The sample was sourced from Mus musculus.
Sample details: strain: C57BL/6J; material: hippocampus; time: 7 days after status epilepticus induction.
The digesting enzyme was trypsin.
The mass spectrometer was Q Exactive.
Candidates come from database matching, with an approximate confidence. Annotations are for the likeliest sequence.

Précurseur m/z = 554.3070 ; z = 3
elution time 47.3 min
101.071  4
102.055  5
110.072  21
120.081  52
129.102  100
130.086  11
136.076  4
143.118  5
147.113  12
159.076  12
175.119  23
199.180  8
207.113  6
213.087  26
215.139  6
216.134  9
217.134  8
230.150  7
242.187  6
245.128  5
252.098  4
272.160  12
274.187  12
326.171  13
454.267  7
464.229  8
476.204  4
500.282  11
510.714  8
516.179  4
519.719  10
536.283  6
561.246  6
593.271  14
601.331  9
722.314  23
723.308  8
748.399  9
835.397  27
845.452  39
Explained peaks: 175.119 is y1, 274.187 is y2, 500.282 is y4, 601.331 is y5, 748.399 is y6, 845.452 is y7, 207.113 is a2, 326.171 is int. PDL, 454.267 is int. KPDL, 102.055 is E immonium, 120.081 is F immonium
Hits:
1. FSKPDLKPFTPEVR (0.90)
PTMs: none
Molecular formula: C78H121N19O21
Explained intensity: 33%
Bond coverage: 6 of 13
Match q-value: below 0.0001
Protein match: Microtubule-associated protein 1A (Map1a, Q9QYR6)
Protein's organism: Mus musculus
Order not shown by the fragments: F1-K7, P11-E12